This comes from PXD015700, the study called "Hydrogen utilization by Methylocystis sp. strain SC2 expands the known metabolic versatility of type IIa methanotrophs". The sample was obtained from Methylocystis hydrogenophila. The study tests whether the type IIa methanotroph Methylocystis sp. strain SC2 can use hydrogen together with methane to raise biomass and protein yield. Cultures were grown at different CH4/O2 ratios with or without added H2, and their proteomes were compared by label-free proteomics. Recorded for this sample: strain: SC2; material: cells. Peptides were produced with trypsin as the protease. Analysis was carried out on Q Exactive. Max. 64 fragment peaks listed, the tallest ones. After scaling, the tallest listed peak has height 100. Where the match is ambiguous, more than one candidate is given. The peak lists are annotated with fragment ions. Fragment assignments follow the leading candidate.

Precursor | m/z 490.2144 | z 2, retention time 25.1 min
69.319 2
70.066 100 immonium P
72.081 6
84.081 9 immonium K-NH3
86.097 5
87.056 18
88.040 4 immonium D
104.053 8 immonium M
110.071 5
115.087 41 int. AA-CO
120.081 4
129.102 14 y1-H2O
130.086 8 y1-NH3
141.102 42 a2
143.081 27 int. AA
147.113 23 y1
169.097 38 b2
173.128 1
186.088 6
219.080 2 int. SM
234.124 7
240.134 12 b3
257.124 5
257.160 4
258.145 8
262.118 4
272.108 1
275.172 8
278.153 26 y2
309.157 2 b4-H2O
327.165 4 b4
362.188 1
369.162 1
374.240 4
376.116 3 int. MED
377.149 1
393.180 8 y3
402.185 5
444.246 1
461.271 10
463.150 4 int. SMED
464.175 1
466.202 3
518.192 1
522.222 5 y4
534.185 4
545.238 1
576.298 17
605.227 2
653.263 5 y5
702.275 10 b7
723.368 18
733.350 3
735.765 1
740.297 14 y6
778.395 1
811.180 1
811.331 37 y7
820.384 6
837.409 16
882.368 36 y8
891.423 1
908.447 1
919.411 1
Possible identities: {"PAASMEDMK": 0.99}
Error: -0.8 ppm
Matched intensity: 72%
Bond coverage: 8 of 8
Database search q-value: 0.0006